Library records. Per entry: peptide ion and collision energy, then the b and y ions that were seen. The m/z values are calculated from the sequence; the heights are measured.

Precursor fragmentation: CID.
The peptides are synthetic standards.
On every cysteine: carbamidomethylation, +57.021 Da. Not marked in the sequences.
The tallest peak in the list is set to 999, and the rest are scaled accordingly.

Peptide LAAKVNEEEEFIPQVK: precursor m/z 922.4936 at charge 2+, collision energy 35
374.240 15 = y3; 384.261 43 = b4;
428.232 4 = b8++; 471.293 879 = y4;
483.329 116 = b5; 495.269 3 = y8++;
557.275 2 = b10++; 584.377 96 = y5;
597.372 44 = b6; 624.311 11 = y10++;
630.809 12 = b11++; 681.333 6 = y11++;
687.351 12 = b12++; 726.414 79 = b7;
731.445 96 = y6; 735.877 3 = b13++;
794.914 194 = y13++; 799.907 15 = b14++;
830.433 250 = y14++; 849.441 57 = b15++;
855.457 51 = b8; 860.488 124 = y7;
865.952 81 = y15++; 984.500 63 = b9;
989.530 87 = y8; 1113.542 96 = b10;
1118.573 196 = y9; 1247.615 87 = y10;
1260.611 128 = b11; 1361.658 344 = y11;
1373.695 999 = b12; 1460.727 210 = y12;
1470.747 19 = b13; 1588.822 8 = y13;
1598.806 19 = b14; 1659.859 6 = y14;
1697.875 26 = b15

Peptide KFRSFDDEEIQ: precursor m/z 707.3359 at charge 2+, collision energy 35
260.160 62 = y2; 276.171 3 = b2;
333.690 1 = b5++; 389.203 7 = y3;
391.203 5 = b6++; 432.272 28 = b3;
448.717 31 = b7++; 513.238 27 = b8++;
518.246 36 = y4; 519.304 12 = b4;
569.754 40 = y9++; 577.759 323 = b9++;
633.273 48 = y5; 634.301 999 = b10++;
643.288 29 = y10++; 666.372 31 = b5;
748.300 3 = y6; 781.399 175 = b6;
895.368 8 = y7; 896.426 230 = b7;
982.400 10 = y8; 1025.469 71 = b8;
1138.501 39 = y9; 1154.511 213 = b9;
1267.595 269 = b10; 1285.570 54 = y10

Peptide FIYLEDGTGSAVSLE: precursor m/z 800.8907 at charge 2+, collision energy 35
261.145 70 = y2; 261.160 70 = b2;
348.177 234 = y3; 424.223 85 = b3;
447.245 65 = y4; 518.282 126 = y5;
537.307 99 = b4; 605.314 80 = y6;
662.336 442 = y7; 666.350 999 = b5;
763.383 179 = y8; 781.377 107 = b6;
820.405 154 = y9; 838.398 40 = b7;
935.432 527 = y10; 939.446 272 = b8;
996.467 97 = b9; 1064.474 209 = y11;
1083.499 125 = b10; 1154.536 145 = b11;
1177.558 140 = y12; 1253.605 914 = b12;
1340.622 286 = y13; 1340.637 286 = b13;
1453.706 141 = y14; 1453.721 141 = b14

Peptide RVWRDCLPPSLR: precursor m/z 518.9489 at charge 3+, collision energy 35
175.119 358 = y1; 188.121 11 = y3++;
236.648 32 = y4++; 256.177 48 = b2;
285.174 228 = y5++; 288.203 946 = y2;
299.682 107 = b4++; 357.196 889 = b5++;
375.235 56 = y3; 437.211 285 = b6++;
442.256 121 = b3; 472.288 334 = y4;
479.245 30 = y8++; 493.753 269 = b7++;
542.279 101 = b8++; 557.295 50 = y9++;
569.341 999 = y5; 590.806 42 = b9++;
598.357 49 = b4; 634.322 805 = b10++;
650.335 310 = y10++; 682.425 343 = y6;
690.864 689 = b11++; 699.869 604 = y11++;
713.384 108 = b5; 842.455 288 = y7;
873.415 23 = b6; 957.482 43 = y8;
986.499 8 = b7; 1083.552 1 = b8;
1267.636 3 = b10

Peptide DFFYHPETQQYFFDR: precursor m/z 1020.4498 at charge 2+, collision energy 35
290.146 1 = y2; 410.171 43 = b3;
437.214 14 = y3; 502.235 42 = y7++;
519.222 1 = b8++; 552.759 2 = y8++;
573.234 25 = b4; 583.251 2 = b9++;
584.283 18 = y4; 647.280 7 = b10++;
665.807 78 = y10++; 710.293 238 = b5;
734.336 117 = y11++; 747.346 25 = y5;
802.346 5 = b12++; 807.346 10 = b6;
815.868 23 = y12++; 875.405 31 = y6;
889.402 103 = y13++; 933.394 7 = b14++;
936.389 30 = b7; 962.936 241 = y14++;
1003.463 71 = y7; 1037.436 11 = b8;
1104.511 62 = y8; 1165.495 22 = b9;
1233.553 38 = y9; 1293.553 33 = b10;
1330.606 999 = y10; 1456.617 20 = b11;
1467.665 105 = y11; 1603.685 14 = b12;
1630.729 9 = y12; 1750.754 12 = b13;
1865.781 34 = b14; 1924.865 1 = y14

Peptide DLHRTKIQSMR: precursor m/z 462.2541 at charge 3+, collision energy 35
175.119 160 = y1; 197.099 10 = y3++;
229.118 42 = b2; 261.129 14 = y4++;
306.159 35 = y2; 312.167 60 = b5++;
317.671 85 = y5++; 366.177 112 = b3;
376.214 196 = b6++; 393.191 271 = y3;
432.242 204 = y7++; 432.756 194 = b7++;
510.293 180 = y8++; 521.250 434 = y4;
522.278 241 = b4; 540.301 95 = b9++;
578.822 999 = y9++; 605.822 108 = b10++;
623.326 32 = b5; 634.334 231 = y5;
635.364 104 = y10++; 751.421 80 = b6;
762.429 14 = y6; 863.477 19 = y7;
864.505 12 = b7; 1019.578 1 = y8;
1079.596 1 = b9